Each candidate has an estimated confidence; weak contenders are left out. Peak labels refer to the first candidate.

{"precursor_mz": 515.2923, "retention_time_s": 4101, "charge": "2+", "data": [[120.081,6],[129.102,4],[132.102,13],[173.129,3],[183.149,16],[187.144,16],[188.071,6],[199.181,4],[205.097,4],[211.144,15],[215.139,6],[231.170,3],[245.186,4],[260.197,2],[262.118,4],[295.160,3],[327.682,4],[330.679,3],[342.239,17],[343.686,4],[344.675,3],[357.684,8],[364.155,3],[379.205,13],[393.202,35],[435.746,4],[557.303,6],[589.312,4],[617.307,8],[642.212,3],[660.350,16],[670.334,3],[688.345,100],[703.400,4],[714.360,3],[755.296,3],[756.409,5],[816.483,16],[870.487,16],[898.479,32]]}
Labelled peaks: b6 688.35; b7++ 393.20; b8 898.48; y3 342.24; a6 660.35; PL-CO internal 183.15; a8 870.49; PL internal 211.14; y1 132.10; b5 617.31; y2 245.19; a5 589.31; b6-H2O 670.33; b6++ 344.68
Proposed peptide: MSRELAPLL
How sure: 0.98
Mass error: +1.2 ppm | Bond coverage: 4 of 8 | From protein: Deoxyribonuclease gamma (DNASE1L3, Q13609) | Protein positions: 1-9 | Observed mass: 1028.570 Da | Residues the ladder does not order: M1-L5

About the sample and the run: The biological source of the sample is Homo sapiens. Conditions of this sample: extract: HLA-I bound peptides (immunoprecipitation). Enzyme field: none; sample not digested. Peptides were fragmented with HCD and the spectra were recorded on Orbitrap Fusion Lumos.